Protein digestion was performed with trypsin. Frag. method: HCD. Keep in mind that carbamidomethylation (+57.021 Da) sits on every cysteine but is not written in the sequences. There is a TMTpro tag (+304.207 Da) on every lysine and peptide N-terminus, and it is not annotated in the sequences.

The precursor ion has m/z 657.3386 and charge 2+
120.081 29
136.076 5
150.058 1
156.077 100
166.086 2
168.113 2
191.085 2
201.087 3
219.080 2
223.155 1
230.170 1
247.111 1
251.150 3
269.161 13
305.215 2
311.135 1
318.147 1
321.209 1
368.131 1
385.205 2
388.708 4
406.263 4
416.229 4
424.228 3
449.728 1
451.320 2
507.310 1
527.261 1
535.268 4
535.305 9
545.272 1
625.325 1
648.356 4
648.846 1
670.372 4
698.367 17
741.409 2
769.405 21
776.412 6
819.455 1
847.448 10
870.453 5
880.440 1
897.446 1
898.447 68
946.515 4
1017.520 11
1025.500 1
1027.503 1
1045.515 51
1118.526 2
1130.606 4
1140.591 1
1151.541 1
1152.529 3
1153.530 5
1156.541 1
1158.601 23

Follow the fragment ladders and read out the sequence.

The 2+ precursor ion, m/z 657.3386, has neutral mass 1312.663 Da.

y series, C-terminal residue first, counted from water plus a proton (19.018):
y1 156.077: +137.059 = H
y2 269.161: +113.084 = L/I
y3 416.229: +147.068 = F
y4 545.272: +129.043 = E
What remains between the final y ion and the whole peptide (MH+)? 768.40 = a gap of unknown composition

b ions in order from the N-terminus, measured from a proton (1.007):
b1 406.263: +405.256 = T with the terminal +304.21
b2 535.305: +129.042 = E
b3 698.367: +163.062 = Y
b4 769.405: +71.038 = A
b5 898.447: +129.042 = E
b6 1045.515: +147.068 = F
b7 1158.601: +113.086 = L/I
From the last b ion up to MH+ less water: 137.06 = H

The spectrum is assigned to TEYAEFLH, calculated mass 1312.662 Da. Note that the steps do not separate L from I.

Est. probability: 0.99
Peaks accounted for: {"156.08": "y1", "269.16": "y2", "416.23": "y3", "545.27": "y4", "406.26": "b1", "535.31": "b2", "698.37": "b3", "769.41": "b4", "898.45": "b5", "1045.52": "b6", "1158.60": "b7", "251.15": "y2-18", "527.26": "y4-18", "880.44": "b5-18", "1027.50": "b6-18", "1140.59": "b7-18", "507.31": "a2", "670.37": "a3", "741.41": "a4", "870.45": "a5", "1017.52": "a6", "1130.61": "a7", "201.09": "internal AE", "120.08": "immonium F", "136.08": "immonium Y", "305.22": "whole tag"}